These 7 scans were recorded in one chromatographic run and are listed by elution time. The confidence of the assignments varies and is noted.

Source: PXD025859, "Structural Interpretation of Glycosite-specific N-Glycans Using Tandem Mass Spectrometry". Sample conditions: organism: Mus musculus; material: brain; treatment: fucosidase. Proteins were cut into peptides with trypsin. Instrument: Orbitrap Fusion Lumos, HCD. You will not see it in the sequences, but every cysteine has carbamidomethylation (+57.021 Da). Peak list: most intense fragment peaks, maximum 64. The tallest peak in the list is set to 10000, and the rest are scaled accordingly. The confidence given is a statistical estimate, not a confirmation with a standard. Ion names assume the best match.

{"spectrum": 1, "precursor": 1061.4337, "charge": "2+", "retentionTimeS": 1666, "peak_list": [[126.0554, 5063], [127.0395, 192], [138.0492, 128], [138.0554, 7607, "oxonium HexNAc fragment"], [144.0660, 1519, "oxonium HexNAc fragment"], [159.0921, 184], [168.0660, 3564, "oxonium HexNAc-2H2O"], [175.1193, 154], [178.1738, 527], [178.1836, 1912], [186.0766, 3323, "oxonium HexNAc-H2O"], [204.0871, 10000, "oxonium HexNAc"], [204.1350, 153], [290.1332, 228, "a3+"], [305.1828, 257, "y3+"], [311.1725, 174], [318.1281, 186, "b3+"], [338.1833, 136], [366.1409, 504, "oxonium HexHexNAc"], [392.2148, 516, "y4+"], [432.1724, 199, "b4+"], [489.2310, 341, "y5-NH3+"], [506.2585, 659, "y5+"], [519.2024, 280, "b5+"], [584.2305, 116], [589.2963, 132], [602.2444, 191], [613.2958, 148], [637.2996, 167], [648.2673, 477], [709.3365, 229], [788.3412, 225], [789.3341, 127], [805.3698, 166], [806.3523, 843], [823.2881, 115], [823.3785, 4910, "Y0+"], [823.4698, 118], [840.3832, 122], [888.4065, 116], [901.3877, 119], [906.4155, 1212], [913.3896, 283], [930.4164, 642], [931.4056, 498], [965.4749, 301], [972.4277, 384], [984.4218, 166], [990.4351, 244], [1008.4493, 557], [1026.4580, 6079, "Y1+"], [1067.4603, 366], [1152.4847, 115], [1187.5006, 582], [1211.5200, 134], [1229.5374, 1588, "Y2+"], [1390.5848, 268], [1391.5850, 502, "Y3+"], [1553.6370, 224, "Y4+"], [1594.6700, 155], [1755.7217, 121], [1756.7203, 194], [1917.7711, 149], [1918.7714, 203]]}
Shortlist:
- TSEN(HexNAc4Hex3)SSAK (fairly high, 90%)
Theoretical neutral mass: 2120.8479 Da
Matched intensity: 70%
Backbone bonds with an ion: 3 of 7

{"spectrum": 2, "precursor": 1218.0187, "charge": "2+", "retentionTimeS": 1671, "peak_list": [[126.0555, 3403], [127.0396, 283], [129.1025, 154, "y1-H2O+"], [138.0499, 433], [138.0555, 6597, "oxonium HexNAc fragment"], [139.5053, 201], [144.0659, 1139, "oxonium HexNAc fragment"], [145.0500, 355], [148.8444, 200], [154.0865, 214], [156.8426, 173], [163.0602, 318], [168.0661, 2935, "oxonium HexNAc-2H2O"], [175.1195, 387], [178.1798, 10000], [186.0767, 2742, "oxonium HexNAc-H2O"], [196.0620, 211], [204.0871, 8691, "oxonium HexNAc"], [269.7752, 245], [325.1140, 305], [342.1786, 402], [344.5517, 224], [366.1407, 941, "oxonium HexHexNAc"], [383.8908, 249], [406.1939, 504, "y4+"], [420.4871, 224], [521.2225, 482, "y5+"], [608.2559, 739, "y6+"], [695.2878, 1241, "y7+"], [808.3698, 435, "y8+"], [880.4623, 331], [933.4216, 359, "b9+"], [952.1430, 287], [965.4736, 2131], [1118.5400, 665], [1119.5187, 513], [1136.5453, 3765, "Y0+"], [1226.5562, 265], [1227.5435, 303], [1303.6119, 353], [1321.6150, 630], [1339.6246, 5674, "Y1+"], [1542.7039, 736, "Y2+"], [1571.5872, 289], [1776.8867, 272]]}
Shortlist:
- ITN(HexNAc4Hex3)ISSDDSGK (fairly high, 90%)
Theoretical neutral mass: 2434.0117 Da
Matched intensity: 61%
Backbone bonds with an ion: 6 of 10

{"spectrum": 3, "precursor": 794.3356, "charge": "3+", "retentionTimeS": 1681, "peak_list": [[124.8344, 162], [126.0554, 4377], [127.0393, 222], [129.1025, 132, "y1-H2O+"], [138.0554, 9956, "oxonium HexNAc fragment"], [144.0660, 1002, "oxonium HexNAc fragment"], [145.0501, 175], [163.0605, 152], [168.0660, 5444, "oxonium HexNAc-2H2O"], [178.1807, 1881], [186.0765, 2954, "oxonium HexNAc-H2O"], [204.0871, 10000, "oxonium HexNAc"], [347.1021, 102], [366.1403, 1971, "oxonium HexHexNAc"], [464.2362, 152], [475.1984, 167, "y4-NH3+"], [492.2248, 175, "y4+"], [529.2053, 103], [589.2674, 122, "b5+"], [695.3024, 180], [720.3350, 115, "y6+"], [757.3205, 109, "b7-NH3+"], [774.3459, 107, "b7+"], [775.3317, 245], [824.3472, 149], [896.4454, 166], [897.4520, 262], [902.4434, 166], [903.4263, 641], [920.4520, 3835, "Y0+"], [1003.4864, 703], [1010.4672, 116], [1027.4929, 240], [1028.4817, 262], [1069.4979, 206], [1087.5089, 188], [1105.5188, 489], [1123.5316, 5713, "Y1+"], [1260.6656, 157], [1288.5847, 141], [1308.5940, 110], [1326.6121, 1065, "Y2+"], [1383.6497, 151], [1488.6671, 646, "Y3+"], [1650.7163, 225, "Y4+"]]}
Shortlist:
- LSVECAN(HexNAc4Hex4)K (fairly high, 90%)
Theoretical neutral mass: 2379.9721 Da
Matched intensity: 79%
Backbone bonds with an ion: 4 of 7

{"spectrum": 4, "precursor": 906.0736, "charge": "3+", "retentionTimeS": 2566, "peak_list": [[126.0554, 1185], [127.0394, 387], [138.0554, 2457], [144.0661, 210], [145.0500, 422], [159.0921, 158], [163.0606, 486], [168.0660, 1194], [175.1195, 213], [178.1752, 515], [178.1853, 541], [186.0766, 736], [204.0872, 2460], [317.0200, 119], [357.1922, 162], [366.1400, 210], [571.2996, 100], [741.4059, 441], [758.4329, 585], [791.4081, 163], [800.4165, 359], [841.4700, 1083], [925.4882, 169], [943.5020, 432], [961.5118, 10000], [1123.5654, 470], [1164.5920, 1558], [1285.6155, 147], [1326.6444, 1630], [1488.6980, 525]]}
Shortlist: no peptide assigned

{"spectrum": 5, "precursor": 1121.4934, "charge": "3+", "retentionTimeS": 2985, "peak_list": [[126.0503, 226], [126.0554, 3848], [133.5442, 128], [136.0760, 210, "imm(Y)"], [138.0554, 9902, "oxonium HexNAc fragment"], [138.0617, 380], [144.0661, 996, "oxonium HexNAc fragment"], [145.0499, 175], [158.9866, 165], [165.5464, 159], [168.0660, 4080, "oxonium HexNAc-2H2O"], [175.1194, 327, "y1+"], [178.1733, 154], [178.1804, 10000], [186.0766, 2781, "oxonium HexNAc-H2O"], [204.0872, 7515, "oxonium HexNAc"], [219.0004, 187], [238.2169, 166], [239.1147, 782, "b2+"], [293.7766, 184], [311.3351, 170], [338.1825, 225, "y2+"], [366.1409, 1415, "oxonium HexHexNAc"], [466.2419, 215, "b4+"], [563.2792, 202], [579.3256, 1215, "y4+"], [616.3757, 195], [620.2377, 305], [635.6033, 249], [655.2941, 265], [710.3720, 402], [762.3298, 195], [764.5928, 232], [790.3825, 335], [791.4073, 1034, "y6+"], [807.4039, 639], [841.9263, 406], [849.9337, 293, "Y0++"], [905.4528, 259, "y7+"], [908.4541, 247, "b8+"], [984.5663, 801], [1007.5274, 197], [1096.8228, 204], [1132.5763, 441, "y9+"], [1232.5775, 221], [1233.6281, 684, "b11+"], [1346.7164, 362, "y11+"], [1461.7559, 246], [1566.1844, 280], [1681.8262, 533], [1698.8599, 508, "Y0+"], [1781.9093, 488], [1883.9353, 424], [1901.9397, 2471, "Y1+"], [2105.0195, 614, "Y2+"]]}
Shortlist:
- THN(HexNAc5Hex4)LTNLNPDLQYR (fairly high, 90%)
Theoretical neutral mass: 3361.4567 Da
Matched intensity: 62%
Backbone bonds with an ion: 10 of 13

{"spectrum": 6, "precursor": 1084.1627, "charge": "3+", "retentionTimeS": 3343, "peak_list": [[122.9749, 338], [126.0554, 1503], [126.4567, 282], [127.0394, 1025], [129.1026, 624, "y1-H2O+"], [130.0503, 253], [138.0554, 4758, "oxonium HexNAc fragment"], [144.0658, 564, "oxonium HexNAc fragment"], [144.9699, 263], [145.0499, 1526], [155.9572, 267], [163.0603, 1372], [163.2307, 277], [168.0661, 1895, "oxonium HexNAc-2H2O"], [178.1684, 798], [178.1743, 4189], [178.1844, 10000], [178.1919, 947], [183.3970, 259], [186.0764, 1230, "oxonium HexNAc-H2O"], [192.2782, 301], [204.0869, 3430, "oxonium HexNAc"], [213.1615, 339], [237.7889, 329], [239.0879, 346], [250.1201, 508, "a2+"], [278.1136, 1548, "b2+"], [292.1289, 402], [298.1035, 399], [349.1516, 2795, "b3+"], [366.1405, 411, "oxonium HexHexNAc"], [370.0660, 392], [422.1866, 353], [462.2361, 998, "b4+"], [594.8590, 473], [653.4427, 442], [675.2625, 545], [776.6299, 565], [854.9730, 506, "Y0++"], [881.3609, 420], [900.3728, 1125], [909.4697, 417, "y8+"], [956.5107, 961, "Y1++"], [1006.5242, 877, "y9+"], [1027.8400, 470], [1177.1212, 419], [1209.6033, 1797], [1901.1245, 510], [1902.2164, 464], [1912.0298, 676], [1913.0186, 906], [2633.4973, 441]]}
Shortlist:
- NYAIIKPIGFN(HexNAc2Hex7)ETTK picked at isotope +1 (fairly high, 90%)
Theoretical neutral mass: 3248.4481 Da
Matched intensity: 38%
Backbone bonds with an ion: 5 of 14

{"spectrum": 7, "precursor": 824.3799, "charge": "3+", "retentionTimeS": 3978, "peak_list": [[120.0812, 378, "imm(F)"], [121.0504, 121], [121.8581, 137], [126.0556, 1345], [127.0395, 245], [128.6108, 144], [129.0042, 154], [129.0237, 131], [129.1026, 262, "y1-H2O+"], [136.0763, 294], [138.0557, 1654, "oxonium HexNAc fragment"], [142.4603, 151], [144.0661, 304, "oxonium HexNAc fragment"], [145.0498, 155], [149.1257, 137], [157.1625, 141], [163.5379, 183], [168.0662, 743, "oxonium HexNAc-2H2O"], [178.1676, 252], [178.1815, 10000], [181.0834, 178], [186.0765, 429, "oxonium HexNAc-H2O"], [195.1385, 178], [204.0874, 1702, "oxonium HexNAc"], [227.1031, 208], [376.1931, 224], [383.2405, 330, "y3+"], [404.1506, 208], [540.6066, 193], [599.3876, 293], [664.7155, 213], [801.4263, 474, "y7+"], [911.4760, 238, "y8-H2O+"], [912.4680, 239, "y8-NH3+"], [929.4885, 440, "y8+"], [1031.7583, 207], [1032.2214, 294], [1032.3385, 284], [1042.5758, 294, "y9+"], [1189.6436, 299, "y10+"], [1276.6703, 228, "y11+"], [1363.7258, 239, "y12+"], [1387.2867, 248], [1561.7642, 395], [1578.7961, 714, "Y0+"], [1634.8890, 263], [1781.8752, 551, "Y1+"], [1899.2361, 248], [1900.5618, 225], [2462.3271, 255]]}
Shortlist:
- TN(HexNAc2Hex3)SSFIQGFVDHVK (fairly high, 90%)
Theoretical neutral mass: 2470.1010 Da
Matched intensity: 35%
Backbone bonds with an ion: 7 of 13